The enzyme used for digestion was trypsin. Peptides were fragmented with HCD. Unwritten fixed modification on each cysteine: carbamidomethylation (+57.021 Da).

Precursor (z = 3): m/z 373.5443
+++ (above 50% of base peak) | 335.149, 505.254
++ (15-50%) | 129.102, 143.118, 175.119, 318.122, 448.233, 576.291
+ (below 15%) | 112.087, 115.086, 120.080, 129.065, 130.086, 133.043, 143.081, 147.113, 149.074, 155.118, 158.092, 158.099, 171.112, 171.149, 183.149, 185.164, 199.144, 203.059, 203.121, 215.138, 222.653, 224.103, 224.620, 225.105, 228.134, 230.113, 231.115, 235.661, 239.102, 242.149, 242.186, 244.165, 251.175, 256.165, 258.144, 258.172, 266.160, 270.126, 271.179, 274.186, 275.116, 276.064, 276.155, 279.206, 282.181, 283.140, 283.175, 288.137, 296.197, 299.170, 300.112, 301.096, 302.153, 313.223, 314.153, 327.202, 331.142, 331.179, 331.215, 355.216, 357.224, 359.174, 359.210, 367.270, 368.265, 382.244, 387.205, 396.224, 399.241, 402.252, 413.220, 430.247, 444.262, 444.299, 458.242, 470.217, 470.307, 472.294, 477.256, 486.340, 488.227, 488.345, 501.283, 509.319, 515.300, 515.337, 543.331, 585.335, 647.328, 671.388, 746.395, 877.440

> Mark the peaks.
175.12 (y1+ +R); 335.15 (y2+ +C); 448.23 (y3+ +I); 224.62 (y3++); 505.25 (y4+ +G); 576.29 (y5+ +A); 647.33 (y6+ +A); 746.40 (y7+ +V); 877.44 (y8+ +M); 242.19 (b2+ +IK); 472.29 (b4+ +MV); 543.33 (b5+ +A); 671.39 (b7+ +AG); 158.09 (y1-NH3+); 318.12 (y2-NH3+); 488.23 (y4-NH3+); 355.22 (b3-H2O+); 444.30 (a4+); 515.34 (a5+); 115.09 (AA-CO internal); 129.07 (AG internal); 143.08 (AA internal); 143.12 (VA-CO internal); 171.11 (VA internal); 203.12 (MV-CO internal); 231.12 (MV internal); 242.15 (VAA internal); 299.17 (VAAG internal); 302.15 (MVA internal); 331.14 (GIC internal); 359.21 (KMV internal); 430.25 (KMVA internal); 112.09 (imm(R-NH3)); 133.04 (imm(C(cam)))

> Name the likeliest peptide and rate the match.
IKMVAAGICR (prob. 99%)

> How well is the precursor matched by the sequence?
The calculated m/z equals 373.5439; accordingly, the error equals +1.0 ppm.

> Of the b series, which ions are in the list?
b2, b4, b5 and b7.